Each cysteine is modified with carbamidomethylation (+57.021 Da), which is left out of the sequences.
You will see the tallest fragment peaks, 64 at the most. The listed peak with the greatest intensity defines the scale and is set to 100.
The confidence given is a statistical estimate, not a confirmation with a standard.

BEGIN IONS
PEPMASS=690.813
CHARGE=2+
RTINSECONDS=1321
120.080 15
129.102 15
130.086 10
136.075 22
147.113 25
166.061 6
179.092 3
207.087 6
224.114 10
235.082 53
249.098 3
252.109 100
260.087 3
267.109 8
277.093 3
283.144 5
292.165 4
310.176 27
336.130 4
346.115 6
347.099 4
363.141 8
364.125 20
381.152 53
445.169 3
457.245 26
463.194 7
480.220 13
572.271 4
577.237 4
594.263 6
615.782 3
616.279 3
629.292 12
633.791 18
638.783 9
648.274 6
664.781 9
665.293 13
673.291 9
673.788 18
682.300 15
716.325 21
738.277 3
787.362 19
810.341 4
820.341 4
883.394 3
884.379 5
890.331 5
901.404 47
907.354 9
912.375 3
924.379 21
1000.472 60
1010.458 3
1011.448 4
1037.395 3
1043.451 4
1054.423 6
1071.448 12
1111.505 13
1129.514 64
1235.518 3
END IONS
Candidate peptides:
  NHEVNASGDFYK (firm)
PTMs: none | Calculated mass: 1379.6106 Da | Explained intensity: 87% | Bonds covered: 11 of 11 | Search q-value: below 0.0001 | Protein: YD repeat protein (Fjoh_0606, A5FMC0) | Organism: Flavobacterium johnsoniae | Observed mass: 1379.611 Da
Peaks accounted for: immonium F 120.080 | y1-H2O 129.102 | y1-NH3 130.086 | immonium Y 136.075 | y1 147.113 | a2 224.114 | b2-NH3 235.082 | internal HE-H2O 249.098 | b2 252.109 | internal SGD 260.087 | internal HE 267.109 | y2-H2O 292.165 | y2 310.176 | b3-H2O 363.141 | b3-NH3 364.125 | b3 381.152 | y3 457.245 | b4-NH3 463.194 | b4 480.220 | y4 572.271 | b5-NH3 577.237 | b5 594.263 | y5 629.292 | y11 2+ 633.791 | b6-NH3 648.274 | b6 665.293 | prec-NH3 2+ 682.300 | y6 716.325 | y7 787.362 | y8-H2O 883.394 | y8-NH3 884.379 | y8 901.404 | b9-NH3 907.354 | b9 924.379 | y9 1000.472 | a10 1043.451 | b10-NH3 1054.423 | b10 1071.448 | y10-H2O 1111.505 | y10 1129.514

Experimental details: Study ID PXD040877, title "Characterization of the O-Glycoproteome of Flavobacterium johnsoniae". The sample derives from Flavobacterium johnsoniae UW101. The sample: strain: UW101; extract: SDS-PAGE gel bands, trypsin digest. Proteolytic enzyme: trypsin. Instrument: Orbitrap Fusion Lumos.